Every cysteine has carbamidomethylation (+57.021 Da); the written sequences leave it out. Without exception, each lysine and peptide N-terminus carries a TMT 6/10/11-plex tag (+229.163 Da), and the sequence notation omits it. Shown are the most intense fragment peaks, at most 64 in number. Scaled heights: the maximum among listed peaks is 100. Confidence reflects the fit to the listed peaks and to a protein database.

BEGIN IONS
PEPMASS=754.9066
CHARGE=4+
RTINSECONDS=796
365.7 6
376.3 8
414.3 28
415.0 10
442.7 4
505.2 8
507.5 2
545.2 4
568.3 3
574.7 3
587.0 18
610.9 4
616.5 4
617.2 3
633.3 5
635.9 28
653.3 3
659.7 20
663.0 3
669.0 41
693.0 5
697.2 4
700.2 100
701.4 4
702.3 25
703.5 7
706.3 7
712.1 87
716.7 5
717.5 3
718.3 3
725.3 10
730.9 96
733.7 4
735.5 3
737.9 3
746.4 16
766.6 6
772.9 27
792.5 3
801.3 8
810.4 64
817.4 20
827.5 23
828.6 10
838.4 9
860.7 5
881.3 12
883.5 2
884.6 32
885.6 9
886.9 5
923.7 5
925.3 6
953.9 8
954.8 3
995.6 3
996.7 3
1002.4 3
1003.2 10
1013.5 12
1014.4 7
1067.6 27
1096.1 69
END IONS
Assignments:
* 376.3 = y1 +K
* 505.2 = y2 +E
* 633.3 = y3 +Q
* 827.5 = y5 +PP
* 414.3 = y5++
* 884.6 = y6 +G
* 1013.5 = y7 +E
* 693.0 = y11++
* 810.4 = y13++ +PH
* 702.3 = b4
* 587.0 = b6++ +LK
* 700.2 = b8++ +PE
* 817.4 = b10++ +PH
* 860.7 = b11++ +S
* 669.0 = b14+++ +QGV
* 712.1 = b15+++ +E
* 730.9 = b16+++ +G
* 838.4 = b19+++ +PPQ
* 995.6 = y7-H2O
* 703.5 = b4 iso1
* 828.6 = y5 iso1
* 885.6 = y6 iso1
* 1014.4 = y7 iso1
Candidate peptides:
#1 EPMDLKPEPHSQGVEGPPQEK (99%)
Precursor mass error: +1.0 ppm
Share of listed intensity explained: 64%
Bonds covered: 11 of 20
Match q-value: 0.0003
Organism: Homo sapiens
Measured neutral mass: 3015.597 Da

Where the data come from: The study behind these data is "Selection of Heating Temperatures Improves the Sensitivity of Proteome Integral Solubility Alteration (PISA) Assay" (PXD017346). Species sampled: Homo sapiens. Conditions of this sample: material: cell line lysate. Digestion protease: trypsin. MS instrument: Orbitrap Fusion | fragmentation: CID. The fragment scans are low resolution (about ±0.5 m/z).